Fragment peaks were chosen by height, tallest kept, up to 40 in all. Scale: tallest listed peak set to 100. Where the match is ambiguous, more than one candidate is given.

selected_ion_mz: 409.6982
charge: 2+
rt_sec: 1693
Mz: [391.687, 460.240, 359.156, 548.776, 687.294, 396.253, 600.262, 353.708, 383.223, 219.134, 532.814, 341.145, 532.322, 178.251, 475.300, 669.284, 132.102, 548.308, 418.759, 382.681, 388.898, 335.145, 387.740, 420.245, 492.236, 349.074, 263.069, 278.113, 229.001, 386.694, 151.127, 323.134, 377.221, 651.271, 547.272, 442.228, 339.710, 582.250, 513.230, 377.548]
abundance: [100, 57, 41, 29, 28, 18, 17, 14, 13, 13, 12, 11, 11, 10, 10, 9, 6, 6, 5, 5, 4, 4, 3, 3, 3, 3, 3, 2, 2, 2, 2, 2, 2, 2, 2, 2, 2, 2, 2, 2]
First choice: SPSSPGSSL (possible, 60%) / SSPSPGSSL (unlikely, 35%)
Different peptides fit this precursor.
Measured neutral mass: 817.382 Da
What each peak is (top candidate):
- 132.102: y1
- 219.134: y2
- 341.145: b4-18
- 359.156: b4
- 442.228: y5-18
- 460.240: y5
- 513.230: b6
- 547.272: y6
- 582.250: b7-18
- 600.262: b7
- 669.284: b8-18
- 687.294: b8

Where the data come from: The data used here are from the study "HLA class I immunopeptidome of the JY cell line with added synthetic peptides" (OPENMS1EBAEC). Source species: Homo sapiens. Recorded for this sample: strain: JY cell line. The analysis was done without digesting the sample with a protease. The method of fragmentation was CID.